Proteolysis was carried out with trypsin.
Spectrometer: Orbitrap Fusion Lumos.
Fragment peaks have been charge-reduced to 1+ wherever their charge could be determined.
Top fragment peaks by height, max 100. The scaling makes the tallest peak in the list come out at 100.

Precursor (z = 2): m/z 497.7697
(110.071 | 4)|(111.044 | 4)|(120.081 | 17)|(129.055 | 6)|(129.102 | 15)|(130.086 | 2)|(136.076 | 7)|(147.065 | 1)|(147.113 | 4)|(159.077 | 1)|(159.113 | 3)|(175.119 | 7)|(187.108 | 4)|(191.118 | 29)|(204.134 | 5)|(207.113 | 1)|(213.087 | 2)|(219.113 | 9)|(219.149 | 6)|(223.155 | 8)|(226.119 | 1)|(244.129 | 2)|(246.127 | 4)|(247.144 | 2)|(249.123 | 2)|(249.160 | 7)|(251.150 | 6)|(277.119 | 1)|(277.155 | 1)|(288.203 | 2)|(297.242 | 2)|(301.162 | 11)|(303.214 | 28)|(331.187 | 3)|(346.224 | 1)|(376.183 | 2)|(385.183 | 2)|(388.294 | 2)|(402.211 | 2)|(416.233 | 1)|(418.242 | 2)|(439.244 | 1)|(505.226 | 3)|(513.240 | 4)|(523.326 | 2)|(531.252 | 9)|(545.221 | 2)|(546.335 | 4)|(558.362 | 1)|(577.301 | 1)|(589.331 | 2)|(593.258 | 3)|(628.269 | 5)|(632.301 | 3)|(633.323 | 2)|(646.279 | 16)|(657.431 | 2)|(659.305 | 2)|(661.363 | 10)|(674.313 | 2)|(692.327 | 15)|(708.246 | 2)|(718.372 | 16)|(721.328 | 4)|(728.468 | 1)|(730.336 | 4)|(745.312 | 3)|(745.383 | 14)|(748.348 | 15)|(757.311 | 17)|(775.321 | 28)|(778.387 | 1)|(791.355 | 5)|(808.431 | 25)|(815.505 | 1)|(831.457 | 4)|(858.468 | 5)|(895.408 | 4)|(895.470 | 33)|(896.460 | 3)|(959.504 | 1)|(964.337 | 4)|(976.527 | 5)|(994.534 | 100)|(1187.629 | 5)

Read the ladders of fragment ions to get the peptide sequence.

Charge 2+ and m/z 497.7697 put the neutral mass of the precursor at 993.525 Da.

y series read C-terminus first; origin at water plus a proton (19.018):
y1 175.119: +156.101 = R
y2 303.214: +128.095 = K
y3 418.242: +115.028 = D
y4 546.335: +128.093 = K
y5 661.363: +115.028 = D
y6 808.431: +147.068 = F
y7 895.470: +87.039 = S
The last y ion falls 99.06 short of MH+, which corresponds to V

b series, read from the N-terminus, beginning at a proton (1.007):
b2 187.108: +186.101 = a gap, perhaps S + V
b 577.301: +390.193 = a stretch that the mass alone does not identify
b 692.327: +115.026 = D
The whole peptide (MH+ - H2O) lies 284.19 above the last b ion, matching a gap, perhaps K + R

Peptide match VSFDKDKR; calc. mass 993.524 Da.

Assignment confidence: almost certain
Fragment ions:
175.119 y1
303.214 y2
418.242 y3
546.335 y4
661.363 y5
331.187 y5²⁺
808.431 y6
895.470 y7
187.108 b2
577.301 b5
692.327 b6
674.313 b6-H2O
159.113 a2
994.534 parent
120.081 imm(F)